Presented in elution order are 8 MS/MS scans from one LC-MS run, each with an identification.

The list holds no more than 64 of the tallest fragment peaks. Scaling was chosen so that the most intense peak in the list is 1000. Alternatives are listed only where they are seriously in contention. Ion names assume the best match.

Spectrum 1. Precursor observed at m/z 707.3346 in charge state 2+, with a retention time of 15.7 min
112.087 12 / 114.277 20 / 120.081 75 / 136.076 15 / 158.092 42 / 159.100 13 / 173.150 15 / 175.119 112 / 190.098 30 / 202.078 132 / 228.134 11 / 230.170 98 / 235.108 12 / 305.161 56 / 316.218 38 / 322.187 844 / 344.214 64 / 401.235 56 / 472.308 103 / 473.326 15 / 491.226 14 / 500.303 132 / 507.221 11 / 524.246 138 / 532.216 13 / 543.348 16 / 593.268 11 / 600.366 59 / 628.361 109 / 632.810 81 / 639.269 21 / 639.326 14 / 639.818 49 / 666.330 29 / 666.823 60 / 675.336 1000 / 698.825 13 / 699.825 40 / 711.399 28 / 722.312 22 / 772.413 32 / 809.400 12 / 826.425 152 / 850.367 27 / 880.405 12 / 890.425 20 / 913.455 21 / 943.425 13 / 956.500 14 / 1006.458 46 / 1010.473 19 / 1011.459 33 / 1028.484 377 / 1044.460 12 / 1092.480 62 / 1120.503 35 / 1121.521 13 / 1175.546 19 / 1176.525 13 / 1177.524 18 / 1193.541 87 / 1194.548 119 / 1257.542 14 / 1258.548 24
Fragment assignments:
675.336	precursor-CH4SO++
322.187	y2
1028.484	b8-CH4SO
826.425	b6-CH4SO
524.246	y4
500.303	b3
175.119	y1
628.361	b4
472.308	a3
230.170	whole tag
120.081	imm. F
344.214	b1
1092.480	b8
600.366	a4
401.235	b2
305.161	y2-NH3
1006.458	y9-CH4SO
158.092	y1-NH3
316.218	a1
711.399	b5-CH4SO
850.367	y7-CH4SO
722.312	y6-CH4SO
913.455	b7-CH4SO
639.269	y5
890.425	b6
1175.546	b9-CH4SO
698.825	precursor-NH3++
112.087	imm. R-NH3
507.221	y8++
Proposed sequence: (+229.16)-NGVQM(+15.99)DSDFR [confident, 99%]
Residues whose order the peaks leave open: S7-D8

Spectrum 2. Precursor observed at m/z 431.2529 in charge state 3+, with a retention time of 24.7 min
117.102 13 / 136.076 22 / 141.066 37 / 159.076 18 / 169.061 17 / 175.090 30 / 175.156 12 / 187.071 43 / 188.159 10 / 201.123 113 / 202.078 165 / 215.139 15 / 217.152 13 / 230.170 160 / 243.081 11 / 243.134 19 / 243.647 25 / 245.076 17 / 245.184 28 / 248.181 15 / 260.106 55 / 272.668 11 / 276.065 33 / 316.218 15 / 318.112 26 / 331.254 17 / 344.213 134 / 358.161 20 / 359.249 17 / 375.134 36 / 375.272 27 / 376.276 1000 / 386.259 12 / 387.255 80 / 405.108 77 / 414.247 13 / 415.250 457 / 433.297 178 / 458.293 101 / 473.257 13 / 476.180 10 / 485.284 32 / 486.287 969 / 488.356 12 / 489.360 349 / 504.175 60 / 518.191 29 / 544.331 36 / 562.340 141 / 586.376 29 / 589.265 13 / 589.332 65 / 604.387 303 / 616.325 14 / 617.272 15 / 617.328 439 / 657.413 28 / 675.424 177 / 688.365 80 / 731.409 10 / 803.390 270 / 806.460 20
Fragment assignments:
376.276	y1
486.287	b3
415.250	b2
617.328	b4
489.360	y2
604.387	y3
803.390	b6
675.424	y4
230.170	whole tag
344.213	b1
458.293	a3
688.365	b5
387.255	a2
589.332	a4
187.071	internal-AD
586.376	y3-H2O
245.184	y2++
657.413	y4-H2O
318.112	internal-MAD
806.460	y5
159.076	internal-AD-CO
359.249	y1-NH3
316.218	a1
Proposed sequence: (+229.16)-NAAMADIK(+229.16) [confident, 99%]
Residues whose order the peaks leave open: none

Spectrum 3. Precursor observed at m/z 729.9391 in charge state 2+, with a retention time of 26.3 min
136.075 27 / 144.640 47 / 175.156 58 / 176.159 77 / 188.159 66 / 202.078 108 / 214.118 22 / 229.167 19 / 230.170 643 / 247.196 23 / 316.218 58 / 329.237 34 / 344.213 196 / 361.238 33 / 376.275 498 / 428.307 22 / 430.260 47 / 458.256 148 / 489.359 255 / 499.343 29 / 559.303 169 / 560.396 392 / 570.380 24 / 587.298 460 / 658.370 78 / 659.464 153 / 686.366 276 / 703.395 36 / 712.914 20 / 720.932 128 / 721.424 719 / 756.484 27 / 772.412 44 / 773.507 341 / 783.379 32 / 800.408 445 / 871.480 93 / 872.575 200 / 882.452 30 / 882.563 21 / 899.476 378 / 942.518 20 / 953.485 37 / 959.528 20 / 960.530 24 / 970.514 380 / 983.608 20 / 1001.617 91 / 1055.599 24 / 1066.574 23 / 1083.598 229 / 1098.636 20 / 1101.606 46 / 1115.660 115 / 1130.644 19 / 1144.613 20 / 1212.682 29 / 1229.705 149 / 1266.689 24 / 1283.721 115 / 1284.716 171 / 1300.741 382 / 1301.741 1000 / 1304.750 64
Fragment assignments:
721.424	precursor-NH3++
230.170	whole tag
376.275	y1
587.298	b3
800.408	b5
560.396	y3
970.514	b7
899.476	b6
773.507	y5
686.366	b4
489.359	y2
1083.598	b8
872.575	y6
344.213	b1
559.303	a3
659.464	y4
458.256	b2
720.932	precursor-H2O++
1115.660	y8
871.480	a6
1001.617	y7
658.370	a4
316.218	a1
430.260	a2
772.412	a5
953.485	b7-NH3
783.379	b5-NH3
882.452	b6-NH3
756.484	y5-NH3
1055.599	a8
1066.574	b8-NH3
214.118	internal-VN
942.518	a7
983.608	y7-H2O
1098.636	y8-NH3
Proposed sequence: (+229.16)-NNEVNVALK(+229.16) [confident, 99%]
Residues whose order the peaks leave open: none

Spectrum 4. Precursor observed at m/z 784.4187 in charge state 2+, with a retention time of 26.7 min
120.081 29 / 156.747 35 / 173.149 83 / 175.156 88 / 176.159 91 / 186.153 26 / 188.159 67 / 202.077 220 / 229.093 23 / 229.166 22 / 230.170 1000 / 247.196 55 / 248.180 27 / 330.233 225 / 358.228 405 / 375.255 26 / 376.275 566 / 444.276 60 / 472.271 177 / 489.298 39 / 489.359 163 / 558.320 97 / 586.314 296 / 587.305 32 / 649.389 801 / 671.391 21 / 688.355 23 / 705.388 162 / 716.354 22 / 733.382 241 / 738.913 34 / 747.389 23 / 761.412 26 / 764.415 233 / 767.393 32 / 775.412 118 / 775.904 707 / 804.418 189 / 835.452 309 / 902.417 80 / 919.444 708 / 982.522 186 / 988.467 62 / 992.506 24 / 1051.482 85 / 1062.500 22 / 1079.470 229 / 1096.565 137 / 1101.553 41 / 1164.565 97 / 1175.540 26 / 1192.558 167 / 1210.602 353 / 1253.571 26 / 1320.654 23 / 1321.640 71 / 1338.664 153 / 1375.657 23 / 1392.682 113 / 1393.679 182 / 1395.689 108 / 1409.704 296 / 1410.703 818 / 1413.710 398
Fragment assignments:
230.170	whole tag
649.389	y3
919.444	b6
775.904	precursor-NH3++
376.275	y1
358.228	b1
1210.602	y8
835.452	y5
586.314	b3
733.382	b4
764.415	y4
1079.470	b7
330.233	a1
804.418	b5
982.522	y6
472.271	b2
1192.558	b8
489.359	y2
705.388	a4
1096.565	y7
775.412	precursor-H2O++
558.320	a3
1164.565	a8
1051.482	a7
902.417	b6-NH3
444.276	a2
120.081	imm. F
1175.540	b8-NH3
229.093	internal-NN
747.389	y4-NH3
716.354	b4-NH3
Proposed sequence: (+229.16)-QNNFADC(+57.02)IK(+229.16) [confident, 99%]
Source protein: DUF4919 domain-containing protein (EU348_18400, A0A411DRS1); Residues whose order the peaks leave open: none

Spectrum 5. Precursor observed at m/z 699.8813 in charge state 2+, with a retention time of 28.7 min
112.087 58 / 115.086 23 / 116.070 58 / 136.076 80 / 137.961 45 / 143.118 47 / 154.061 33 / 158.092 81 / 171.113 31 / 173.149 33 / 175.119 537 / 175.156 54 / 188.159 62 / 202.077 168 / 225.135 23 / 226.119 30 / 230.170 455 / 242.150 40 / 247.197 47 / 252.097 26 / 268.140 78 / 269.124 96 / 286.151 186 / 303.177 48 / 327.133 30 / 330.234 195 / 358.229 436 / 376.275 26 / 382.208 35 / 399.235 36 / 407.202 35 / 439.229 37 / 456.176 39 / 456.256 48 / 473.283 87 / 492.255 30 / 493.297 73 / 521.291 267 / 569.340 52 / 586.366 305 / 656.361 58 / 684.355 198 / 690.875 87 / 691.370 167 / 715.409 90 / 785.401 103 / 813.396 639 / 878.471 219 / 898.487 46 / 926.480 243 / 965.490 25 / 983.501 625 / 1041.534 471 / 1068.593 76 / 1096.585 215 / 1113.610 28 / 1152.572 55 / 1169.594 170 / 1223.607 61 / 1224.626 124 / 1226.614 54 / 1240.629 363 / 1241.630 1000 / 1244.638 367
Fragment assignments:
813.396	b4
983.501	b6
175.119	y1
1041.534	y8
230.170	whole tag
358.229	b1
586.366	y5
521.291	b2
926.480	b5
878.471	y7
1096.585	b7
684.355	b3
330.234	a1
286.151	y2-NH3
691.370	precursor-NH3++
785.401	a4
715.409	y6
690.875	precursor-H2O++
473.283	y4
158.092	y1-NH3
136.076	imm. Y
1068.593	a7
493.297	a2
656.361	a3
112.087	imm. R-NH3
569.340	y5-NH3
303.177	y2
456.256	y4-NH3
143.118	internal-LG-CO
898.487	a5
242.150	internal-LQ
456.176	internal-YYE
399.235	y3-NH3
171.113	internal-LG
327.133	internal-YY
965.490	b6-H2O
Proposed sequence: (+229.16)-QYYELGLQR [confident, 99%]
Residues whose order the peaks leave open: none

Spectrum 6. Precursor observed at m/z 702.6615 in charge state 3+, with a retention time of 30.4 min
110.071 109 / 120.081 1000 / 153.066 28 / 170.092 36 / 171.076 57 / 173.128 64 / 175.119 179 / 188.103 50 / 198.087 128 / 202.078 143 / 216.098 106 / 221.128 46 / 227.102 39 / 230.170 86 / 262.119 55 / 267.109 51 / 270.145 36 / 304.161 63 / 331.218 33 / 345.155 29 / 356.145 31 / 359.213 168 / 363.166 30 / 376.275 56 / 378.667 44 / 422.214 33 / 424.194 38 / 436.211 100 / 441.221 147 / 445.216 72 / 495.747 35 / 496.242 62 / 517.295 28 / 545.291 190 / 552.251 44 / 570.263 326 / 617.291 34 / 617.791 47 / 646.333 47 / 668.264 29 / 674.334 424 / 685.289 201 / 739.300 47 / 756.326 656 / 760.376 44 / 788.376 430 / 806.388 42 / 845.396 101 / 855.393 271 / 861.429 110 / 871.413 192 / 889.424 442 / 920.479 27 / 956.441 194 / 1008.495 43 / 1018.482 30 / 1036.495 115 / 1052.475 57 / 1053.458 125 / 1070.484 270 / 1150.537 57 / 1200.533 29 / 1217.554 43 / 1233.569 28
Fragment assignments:
120.081	imm. F
756.326	y6
889.424	b5
788.376	b4
674.334	b3
570.263	y4
855.393	y7
1070.484	y9
685.289	y5
956.441	y8
871.413	b5-H2O
545.291	b2
175.119	y1
359.213	b1
441.221	y3
198.087	internal-NT-H2O
1053.458	y9-NH3
1036.495	b6
861.429	a5
110.071	imm. H
216.098	internal-NT
230.170	whole tag
304.161	y2
1150.537	b7
1052.475	y9-H2O
262.119	internal-FN
267.109	internal-EH
188.103	internal-NT-CO
646.333	a3
739.300	y6-NH3
552.251	y4-H2O
378.667	y6++
1008.495	a6
1217.554	y10
424.194	y3-NH3
331.218	a1
363.166	internal-NTF
1018.482	b6-H2O
1200.533	y10-NH3
345.155	internal-NTF-H2O
668.264	y5-NH3
1233.569	b8-H2O
517.295	a2
Proposed sequence: (+229.16)-EWENTFNTVADEHER [confident, 99%]
Source protein: NAD(P)/FAD-dependent oxidoreductase (EU348_12930, A0A411DNT7); Residues whose order the peaks leave open: none

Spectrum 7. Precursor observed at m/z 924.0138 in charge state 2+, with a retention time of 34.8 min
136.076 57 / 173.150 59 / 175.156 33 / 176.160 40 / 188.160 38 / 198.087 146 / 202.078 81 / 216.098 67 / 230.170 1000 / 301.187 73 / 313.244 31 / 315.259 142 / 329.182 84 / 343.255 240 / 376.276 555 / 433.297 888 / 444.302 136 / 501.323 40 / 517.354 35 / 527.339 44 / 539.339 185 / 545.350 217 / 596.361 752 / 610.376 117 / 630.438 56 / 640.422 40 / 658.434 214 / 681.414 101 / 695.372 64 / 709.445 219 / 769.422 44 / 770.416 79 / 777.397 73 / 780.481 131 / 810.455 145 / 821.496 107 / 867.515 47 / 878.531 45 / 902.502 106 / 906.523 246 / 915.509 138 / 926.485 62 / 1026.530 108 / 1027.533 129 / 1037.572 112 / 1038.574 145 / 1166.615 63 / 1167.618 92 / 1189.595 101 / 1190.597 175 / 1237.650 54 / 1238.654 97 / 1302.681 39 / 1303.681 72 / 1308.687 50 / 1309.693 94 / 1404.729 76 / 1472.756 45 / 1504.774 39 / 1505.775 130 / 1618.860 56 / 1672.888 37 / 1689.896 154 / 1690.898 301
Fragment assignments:
230.170	whole tag
376.276	y1
343.255	b1
545.350	b3
658.434	b4
539.339	y2
810.455	y5
1038.574	b7 isotope
315.259	a1
915.509	precursor-NH3++
444.302	b2
1027.533	y7 isotope
610.376	y3
1037.572	b7
1026.530	y7
821.496	b5
1189.595	y8
681.414	y4
1166.615	b8
136.076	imm. Y
630.438	a4
1237.650	b9
1308.687	b10
527.339	b3-H2O
640.422	b4-H2O
1504.774	y11
1302.681	y9
517.354	a3
Proposed sequence: (+229.16)-LTTLYTDEAAYK(+229.16) [confident, 99%]
Residues whose order the peaks leave open: T6-D7

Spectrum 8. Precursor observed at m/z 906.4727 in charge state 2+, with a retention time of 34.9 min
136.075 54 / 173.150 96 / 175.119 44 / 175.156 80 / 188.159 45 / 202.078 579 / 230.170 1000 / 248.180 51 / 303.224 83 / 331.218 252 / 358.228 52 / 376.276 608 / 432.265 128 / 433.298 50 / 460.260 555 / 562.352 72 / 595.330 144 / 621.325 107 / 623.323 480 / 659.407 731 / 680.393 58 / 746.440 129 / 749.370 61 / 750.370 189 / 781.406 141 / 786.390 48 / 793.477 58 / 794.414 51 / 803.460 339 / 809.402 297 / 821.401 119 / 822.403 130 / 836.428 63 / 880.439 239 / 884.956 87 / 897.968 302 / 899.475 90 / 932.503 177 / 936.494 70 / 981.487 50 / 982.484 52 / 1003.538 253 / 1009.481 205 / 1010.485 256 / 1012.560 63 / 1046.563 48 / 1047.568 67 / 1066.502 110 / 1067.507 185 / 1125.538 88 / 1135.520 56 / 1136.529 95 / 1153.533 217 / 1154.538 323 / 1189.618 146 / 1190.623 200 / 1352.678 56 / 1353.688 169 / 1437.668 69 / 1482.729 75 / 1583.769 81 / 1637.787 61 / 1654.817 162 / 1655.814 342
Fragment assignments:
230.170	whole tag
659.407	y3
376.276	y1
460.260	b2
623.323	b3
803.460	y5
809.402	b4
1010.485	b6 isotope
1003.538	y7
331.218	b1
880.439	b5
1153.533	b8
1009.481	b6
1190.623	y8 isotope
932.503	y6
1189.618	y8
595.330	a3
781.406	a4
746.440	y4
432.265	a2
1066.502	b7
1125.538	a8
303.224	a1
562.352	y2
1135.520	b8-H2O
1352.678	y9
136.075	imm. Y
982.484	a6 isotope
981.487	a6
Proposed sequence: (+229.16)-TEYWAEGSPWK(+229.16) [confident, 99%]
Residues whose order the peaks leave open: none
Probable second peptide in the scan: (+229.16)-ENAQNIIGM(+15.99)QLITPQTSAEGK(+229.16) [z=3] - y2 433.298, b5 786.390, b6 899.475, b7 1012.560, y8 1046.563

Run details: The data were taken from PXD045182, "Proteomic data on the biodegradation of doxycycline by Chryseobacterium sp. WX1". Species sampled: Chryseobacterium sp. P567. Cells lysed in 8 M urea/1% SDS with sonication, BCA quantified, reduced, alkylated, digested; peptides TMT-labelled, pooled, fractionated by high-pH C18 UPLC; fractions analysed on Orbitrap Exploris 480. The sample: strain: WX1; material: cells; time: 24 h; medium: doxycycline degradation medium. Digestion of the proteins employed trypsin. Mass spectrometer Orbitrap Exploris 480, fragmentation HCD.